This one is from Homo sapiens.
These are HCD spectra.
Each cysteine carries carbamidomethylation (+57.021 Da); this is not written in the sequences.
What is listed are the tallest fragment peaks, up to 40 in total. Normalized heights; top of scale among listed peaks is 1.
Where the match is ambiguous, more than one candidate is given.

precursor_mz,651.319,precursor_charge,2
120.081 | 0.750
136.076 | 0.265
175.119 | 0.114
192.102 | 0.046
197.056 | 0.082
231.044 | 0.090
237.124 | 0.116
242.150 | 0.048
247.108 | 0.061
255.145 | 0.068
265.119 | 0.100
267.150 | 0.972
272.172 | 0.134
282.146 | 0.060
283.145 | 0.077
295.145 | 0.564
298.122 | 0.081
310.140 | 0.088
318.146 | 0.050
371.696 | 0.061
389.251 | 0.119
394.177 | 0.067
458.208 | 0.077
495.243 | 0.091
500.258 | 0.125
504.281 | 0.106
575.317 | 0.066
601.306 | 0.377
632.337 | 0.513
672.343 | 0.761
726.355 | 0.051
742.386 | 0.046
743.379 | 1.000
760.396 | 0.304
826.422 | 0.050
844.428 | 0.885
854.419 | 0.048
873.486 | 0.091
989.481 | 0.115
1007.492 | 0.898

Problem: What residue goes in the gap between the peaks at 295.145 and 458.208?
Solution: Gap 163.063: tyrosine (Y), residue mass 163.063.

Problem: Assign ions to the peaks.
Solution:
y7 743.379
a2 267.150
y9 1007.492
y8 844.428
y6 672.343
Imm-F 120.081
b2 295.145
y5 601.306
Imm-Y 136.076
y2 272.172
y4 500.258
YT-CO internal 237.124
y9-H2O 989.481
y1 175.119
YT internal 265.119
y9-H2O 2+ 495.243
b3 458.208
y2-NH3 255.145
YT-H2O internal 247.108
y7-NH3 726.355
y8-H2O 826.422

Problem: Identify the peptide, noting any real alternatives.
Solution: FFYTAATNNPR (99%)

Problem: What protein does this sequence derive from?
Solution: Cryptochrome-2 (CRY2, Q49AN0), residues 314 to 324; number of other genes with the same peptide: 1.

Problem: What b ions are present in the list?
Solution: b2 and b3.

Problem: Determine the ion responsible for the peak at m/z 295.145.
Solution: What appears at m/z 295.145 is b2, namely the first 2 residues (FF), charge 1+.